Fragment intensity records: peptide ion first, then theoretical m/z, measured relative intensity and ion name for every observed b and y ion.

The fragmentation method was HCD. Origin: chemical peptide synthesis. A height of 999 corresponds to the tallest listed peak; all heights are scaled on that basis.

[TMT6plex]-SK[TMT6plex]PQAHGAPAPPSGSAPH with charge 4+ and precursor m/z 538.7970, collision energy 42
485.808 999 [b5++]
388.901 869 [b7+++]
582.848 749 [b7++]
253.130 709 [y2]
618.367 549 [b8++]
156.077 480 [y1]
450.289 470 [b4++]
369.894 410 [b6+++]
412.580 390 [b8+++]
375.182 350 [y8++]
652.305 300 [y7]
554.337 290 [b6++]
326.656 210 [y7++]
749.358 200 [y8]
555.252 160 [y6]
702.412 140 [b10++]
337.734 90 [b2++]
468.220 70 [y5]
468.610 70 [b10+++]
666.893 70 [b9++]
324.167 50 [y3]
444.931 50 [b9+++]
674.460 50 [b2]
899.571 40 [b4]
970.609 40 [b5]
317.202 30 [b1]
386.260 20 [b3++]
411.199 20 [y4]
820.395 20 [y9]
1107.667 10 [b6]

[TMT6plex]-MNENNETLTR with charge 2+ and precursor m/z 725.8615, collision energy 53
175.119 999 [y1]
361.211 559 [b1]
475.254 450 [b2]
604.296 330 [b3]
718.339 250 [b4]
276.167 180 [y2]
832.382 130 [b5]
490.298 110 [y4]
389.251 80 [y3]
961.425 30 [b6]
619.341 20 [y5]
847.427 20 [y7]

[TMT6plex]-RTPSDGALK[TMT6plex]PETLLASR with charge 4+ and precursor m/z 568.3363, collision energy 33
393.719 999 [b5++]
742.954 759 [y12++]
886.499 360 [y8]
609.024 200 [b13+++]
462.282 190 [b9+++]
646.719 160 [b14+++]
537.647 150 [b11+++]
670.398 150 [b15+++]
699.409 150 [b16+++]
175.119 130 [y1]
571.330 130 [b12+++]
660.404 130 [y6]
622.382 110 [y9++]
443.753 100 [y8++]
678.924 90 [y10++]
892.509 90 [y15++]
692.919 80 [b9++]
714.443 70 [y11++]
244.163 50 [b2++]
446.272 50 [y4]
559.356 50 [y5]
800.467 50 [y13++]
333.188 40 [y3]
452.952 40 [y10+++]
457.748 40 [b7++]
514.290 40 [b8++]
336.206 30 [b4++]
422.230 30 [b6++]
671.404 30 [b4]
786.431 30 [b5]
789.446 30 [y7]
913.033 30 [b13++]
193.639 20 [b1++]
843.983 20 [y14++]
856.491 20 [b12++]
494.633 10 [b10+++]
914.489 10 [b7]
1027.573 10 [b8]

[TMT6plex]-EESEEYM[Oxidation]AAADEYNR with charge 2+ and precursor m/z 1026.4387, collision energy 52
359.213 999 [b1]
175.119 899 [y1]
488.255 699 [b2]
833.373 569 [b5]
704.330 509 [b4]
575.287 400 [b3]
581.268 400 [y4]
452.225 310 [y3]
289.162 170 [y2]
996.436 100 [b6]
696.295 30 [y5]
767.332 30 [y6]
838.369 20 [y7]
909.406 20 [y8]

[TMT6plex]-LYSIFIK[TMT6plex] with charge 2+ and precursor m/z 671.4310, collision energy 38
343.254 999 [b1]
376.276 969 [y1]
636.428 729 [y3]
593.350 669 [b3]
489.360 460 [y2]
506.318 460 [b2]
706.434 460 [b4]
853.502 400 [b5]
836.544 310 [y5]
999.608 310 [y6]
749.512 180 [y4]
966.586 160 [b6]

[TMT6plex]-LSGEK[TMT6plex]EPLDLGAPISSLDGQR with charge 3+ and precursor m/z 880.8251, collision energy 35
714.411 999 [b9++]
360.199 839 [y3]
972.511 420 [y9]
1213.654 420 [y12]
799.464 360 [b11++]
834.982 350 [b12++]
551.829 340 [b6++]
1100.569 220 [y11]
1538.817 190 [y15]
175.119 160 [y1]
762.374 160 [y7]
343.254 140 [b1]
770.953 140 [b10++]
656.897 130 [b8++]
487.308 110 [b3]
1328.680 100 [y13]
616.350 90 [b4]
875.458 90 [y8]
1102.651 90 [b6]
600.355 80 [b7++]
1043.548 80 [y10]
1149.611 70 [y20++]
430.286 60 [b2]
1141.138 60 [b18++]
1668.957 60 [b12]
675.342 50 [y6]
1233.678 50 [b20++]
1427.815 50 [b9]
475.226 40 [y4]
940.051 40 [b14++]
1013.063 40 [y17++]
883.509 30 [b13++]
1441.765 30 [y14]
1597.920 30 [b11]
486.759 20 [y9++]
983.567 20 [b15++]
1106.095 20 [y19++]
1667.860 20 [y16]
303.178 10 [y2]
1312.788 10 [b8]

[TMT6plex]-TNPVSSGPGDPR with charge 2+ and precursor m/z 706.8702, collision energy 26
272.172 999 [y2]
1141.569 689 [b10]
445.261 20 [b2]
641.382 10 [b4]
815.446 10 [b6]

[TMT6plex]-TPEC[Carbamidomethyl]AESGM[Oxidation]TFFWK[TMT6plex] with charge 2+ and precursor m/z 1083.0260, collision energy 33
331.218 999 [b1]
376.276 579 [y1]
562.355 430 [y2]
709.423 270 [y3]
856.492 230 [y4]
917.424 190 [b6]
557.313 170 [b3]
957.540 140 [y5]
1061.477 110 [b8]
788.381 100 [b5]
917.921 100 [y13++]
717.344 90 [b4]
1004.456 90 [b7]
1248.628 60 [y8]
1161.596 30 [y7]
1104.575 20 [y6]
1208.512 20 [b9]
1377.671 20 [y9]
1603.697 20 [b12]
1834.834 20 [y13]
1456.629 10 [b11]

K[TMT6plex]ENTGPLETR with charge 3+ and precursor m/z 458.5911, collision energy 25
615.346 999 [y5]
672.367 633 [y6]
308.177 616 [y5++]
487.308 583 [b2]
601.351 416 [b3]
405.209 250 [y3]
276.167 216 [y2]
336.687 216 [y6++]
518.293 216 [y4]
759.420 166 [b5]
351.703 150 [b4++]
175.119 133 [y1]
702.398 133 [b4]
773.415 117 [y7]
380.214 67 [b5++]
387.211 50 [y7++]
301.179 33 [b3++]
887.458 33 [y8]